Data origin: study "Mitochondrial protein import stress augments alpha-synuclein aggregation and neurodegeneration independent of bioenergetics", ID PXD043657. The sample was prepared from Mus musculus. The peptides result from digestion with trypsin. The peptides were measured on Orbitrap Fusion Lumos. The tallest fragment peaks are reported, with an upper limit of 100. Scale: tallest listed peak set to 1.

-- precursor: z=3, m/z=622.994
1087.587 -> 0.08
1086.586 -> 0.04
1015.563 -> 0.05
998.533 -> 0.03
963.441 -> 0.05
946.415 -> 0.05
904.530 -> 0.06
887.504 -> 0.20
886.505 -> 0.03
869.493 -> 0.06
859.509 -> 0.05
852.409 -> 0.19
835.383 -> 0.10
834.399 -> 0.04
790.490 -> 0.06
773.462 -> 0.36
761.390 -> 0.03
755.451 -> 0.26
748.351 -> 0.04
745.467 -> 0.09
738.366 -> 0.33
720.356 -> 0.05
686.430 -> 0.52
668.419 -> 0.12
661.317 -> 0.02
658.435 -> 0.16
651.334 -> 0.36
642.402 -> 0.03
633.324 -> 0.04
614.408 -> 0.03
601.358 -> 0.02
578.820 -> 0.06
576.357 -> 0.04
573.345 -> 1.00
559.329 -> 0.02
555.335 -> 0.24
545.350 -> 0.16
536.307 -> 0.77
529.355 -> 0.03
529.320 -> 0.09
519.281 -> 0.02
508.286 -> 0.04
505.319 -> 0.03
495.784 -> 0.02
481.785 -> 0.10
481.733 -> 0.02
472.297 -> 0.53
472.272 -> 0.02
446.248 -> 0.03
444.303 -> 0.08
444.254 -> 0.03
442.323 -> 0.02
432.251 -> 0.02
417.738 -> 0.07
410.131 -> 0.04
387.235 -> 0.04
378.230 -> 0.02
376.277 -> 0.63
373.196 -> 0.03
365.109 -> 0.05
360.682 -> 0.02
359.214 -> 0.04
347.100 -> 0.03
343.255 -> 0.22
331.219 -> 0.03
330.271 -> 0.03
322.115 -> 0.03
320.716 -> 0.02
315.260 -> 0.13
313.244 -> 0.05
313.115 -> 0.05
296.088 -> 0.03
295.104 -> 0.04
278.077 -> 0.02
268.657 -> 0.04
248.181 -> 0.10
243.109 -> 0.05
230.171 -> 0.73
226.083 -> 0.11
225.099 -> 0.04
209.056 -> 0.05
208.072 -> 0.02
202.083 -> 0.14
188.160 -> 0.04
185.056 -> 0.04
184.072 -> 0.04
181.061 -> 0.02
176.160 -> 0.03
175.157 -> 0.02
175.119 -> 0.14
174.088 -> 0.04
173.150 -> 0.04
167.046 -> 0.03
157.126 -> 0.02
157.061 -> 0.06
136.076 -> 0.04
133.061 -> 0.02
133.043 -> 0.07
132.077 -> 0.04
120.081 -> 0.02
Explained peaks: 573.35 (b3), 536.31 (y2), 230.17 (whole tag), 376.28 (y1), 472.30 (b2), 686.43 (b4), 773.46 (b5), 651.33 (y3), 738.37 (y4), 755.45 (b5-H2O), 555.34 (b3-H2O), 343.26 (b1), 887.50 (b6), 852.41 (y5), 658.44 (a4), 545.35 (a3), 202.08 (int. SN), 315.26 (a1), 668.42 (b4-H2O), 835.38 (y5-NH3), 745.47 (a5), 444.30 (a2), 133.04 (imm(C(cam))), 869.49 (b6-H2O), 720.36 (y4-H2O), 1015.56 (b7), 243.11 (int. NQ), 963.44 (y6-NH3), 859.51 (a6), 268.66 (y2 2+), 633.32 (y3-H2O), 834.40 (y5-H2O), 184.07 (int. SN-H2O), 174.09 (int. SN-CO), 998.53 (b7-NH3), 360.68 (y4-H2O 2+), 481.73 (y6-H2O 2+), 519.28 (y2-NH3)
Possible identities:
1) [TMT6plex]-LETLSNQNSDC[Carbamidomethyl]K[TMT6plex] (0.99)
Mods: a TMT 6/10/11-plex tag on the N-terminus, carbamidomethylation on C11 and a TMT 6/10/11-plex tag on K12
Matched intensity: 76%
Backbone bonds with an ion: 11 of 11
Protein: ERC protein 2 (Erc2, Q6PH08)
Position in protein: 457-468
Protein's organism: Mus musculus
Order taken from the database: none